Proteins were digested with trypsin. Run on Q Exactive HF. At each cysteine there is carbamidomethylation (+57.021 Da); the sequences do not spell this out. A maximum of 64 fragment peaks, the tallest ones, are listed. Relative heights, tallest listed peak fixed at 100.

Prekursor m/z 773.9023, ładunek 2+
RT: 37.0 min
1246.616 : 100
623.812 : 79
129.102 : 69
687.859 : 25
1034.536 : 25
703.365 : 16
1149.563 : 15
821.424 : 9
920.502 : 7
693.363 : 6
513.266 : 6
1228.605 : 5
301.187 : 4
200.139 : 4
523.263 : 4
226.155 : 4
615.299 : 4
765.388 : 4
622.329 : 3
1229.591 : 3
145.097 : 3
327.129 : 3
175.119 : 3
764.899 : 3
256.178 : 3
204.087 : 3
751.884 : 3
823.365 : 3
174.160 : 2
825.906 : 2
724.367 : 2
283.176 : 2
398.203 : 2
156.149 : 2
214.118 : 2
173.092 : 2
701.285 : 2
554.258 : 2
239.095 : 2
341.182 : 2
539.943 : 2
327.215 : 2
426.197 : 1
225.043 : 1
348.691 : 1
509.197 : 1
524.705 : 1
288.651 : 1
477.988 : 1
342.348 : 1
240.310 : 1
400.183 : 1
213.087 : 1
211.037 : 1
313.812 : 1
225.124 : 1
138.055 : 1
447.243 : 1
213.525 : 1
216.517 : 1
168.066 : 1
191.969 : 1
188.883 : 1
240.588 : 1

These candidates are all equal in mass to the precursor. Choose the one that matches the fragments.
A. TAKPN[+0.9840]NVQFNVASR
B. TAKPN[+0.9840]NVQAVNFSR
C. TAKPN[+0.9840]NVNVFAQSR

B. Per candidate, the matched b and y ions number 12 for A, 14 for B and 11 for C.

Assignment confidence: very high
Ion assignments:
145.097 a2
173.092 b2
175.119 y1
200.139 int AK
213.087 int PN[+0.9840]
214.118 int NV
226.155 int KP
283.176 b3-H2O
301.187 b3
327.129 int PN[+0.9840]N
341.182 int KPN[+0.9840]
426.197 int PN[+0.9840]NV
513.266 b5
523.263 y4
554.258 int PN[+0.9840]NVQ
615.299 y11-NH3(2+)
622.329 y5
623.812 y11(2+)
687.859 y12(2+)
693.363 y6
764.899 prec-H2O(2+)
765.388 prec-NH3(2+)
821.424 y7
920.502 y8
1034.536 y9
1149.563 y10
1228.605 y11-H2O
1229.591 y11-NH3
1246.616 y11